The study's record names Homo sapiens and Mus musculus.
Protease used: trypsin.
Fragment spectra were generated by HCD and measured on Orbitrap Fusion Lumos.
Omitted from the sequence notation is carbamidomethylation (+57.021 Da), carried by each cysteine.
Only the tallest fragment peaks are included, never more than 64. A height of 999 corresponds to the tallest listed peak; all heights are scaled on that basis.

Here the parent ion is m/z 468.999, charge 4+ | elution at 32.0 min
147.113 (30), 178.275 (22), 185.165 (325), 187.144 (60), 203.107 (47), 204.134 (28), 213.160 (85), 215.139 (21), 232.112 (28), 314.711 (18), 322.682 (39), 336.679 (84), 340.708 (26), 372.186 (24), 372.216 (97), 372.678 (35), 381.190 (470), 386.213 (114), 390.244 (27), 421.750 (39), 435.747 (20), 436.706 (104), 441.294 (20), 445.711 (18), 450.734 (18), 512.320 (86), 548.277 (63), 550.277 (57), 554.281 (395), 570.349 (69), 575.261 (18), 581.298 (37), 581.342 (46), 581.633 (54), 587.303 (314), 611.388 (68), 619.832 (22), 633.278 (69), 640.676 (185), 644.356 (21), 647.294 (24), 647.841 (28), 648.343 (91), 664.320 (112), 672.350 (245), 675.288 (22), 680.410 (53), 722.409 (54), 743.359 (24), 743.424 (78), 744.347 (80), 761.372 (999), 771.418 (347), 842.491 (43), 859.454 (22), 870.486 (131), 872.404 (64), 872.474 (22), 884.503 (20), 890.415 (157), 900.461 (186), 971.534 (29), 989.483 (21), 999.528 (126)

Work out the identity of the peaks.
m/z 147.11: y1+ +K
m/z 390.24: y3+ +RS
m/z 550.28: y4+ +C
m/z 664.32: y5+ +N
m/z 761.37: y6+ +P
m/z 381.19: y6++
m/z 890.42: y7+ +E
m/z 445.71: y7++
m/z 989.48: y8+ +V
m/z 575.26: y9++ +C
m/z 554.28: y13+++
m/z 587.30: y14+++ +V
m/z 213.16: b2+ +IV
m/z 884.50: b7+
m/z 647.29: y5-NH3+
m/z 743.36: y6-H2O+
m/z 744.35: y6-NH3+
m/z 372.19: y6-H2O++
m/z 372.68: y6-NH3++
m/z 872.40: y7-H2O+
m/z 436.71: y7-H2O++
m/z 185.17: a2+
m/z 512.32: internal-LRLE

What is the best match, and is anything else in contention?
IVLRLECVEPNCRSK
Estimated confidence: 0.99

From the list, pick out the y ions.
y1, y3, y4, y5, y6, y7, y8, y9, y13 and y14.